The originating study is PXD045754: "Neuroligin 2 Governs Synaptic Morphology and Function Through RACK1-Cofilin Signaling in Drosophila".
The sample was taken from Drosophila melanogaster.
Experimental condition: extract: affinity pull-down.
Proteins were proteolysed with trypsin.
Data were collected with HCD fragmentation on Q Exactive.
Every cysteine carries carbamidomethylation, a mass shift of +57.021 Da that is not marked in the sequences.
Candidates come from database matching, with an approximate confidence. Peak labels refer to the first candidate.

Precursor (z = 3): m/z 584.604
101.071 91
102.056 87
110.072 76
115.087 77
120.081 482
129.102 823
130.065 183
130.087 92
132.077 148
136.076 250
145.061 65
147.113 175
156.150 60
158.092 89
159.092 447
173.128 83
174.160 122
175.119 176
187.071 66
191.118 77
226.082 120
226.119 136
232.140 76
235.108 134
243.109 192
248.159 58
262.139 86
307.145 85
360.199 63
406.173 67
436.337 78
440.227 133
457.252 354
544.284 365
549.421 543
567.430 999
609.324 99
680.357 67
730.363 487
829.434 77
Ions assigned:
mz,ion
175.119,y1
232.140,y2
360.199,y3
457.252,y4
544.284,y5
730.363,y6
829.434,y7
243.109,b2
406.173,b3
158.092,y1-17
440.227,y4-17
226.082,b2-17
101.071,Imm-Q
136.076,Imm-Y
159.092,Imm-W
Sequences that fit:
* NQYDSDVTVWSPQGR (0.99)
Modifications: none | Formula: C75H110N22O27 | Monoisotopic mass: 1750.7911 Da | Backbone bonds with an ion: 9 of 14 | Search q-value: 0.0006 | Protein's organism: Drosophila melanogaster | Order not fixed by the main ion series: N1-Q2, D4-T8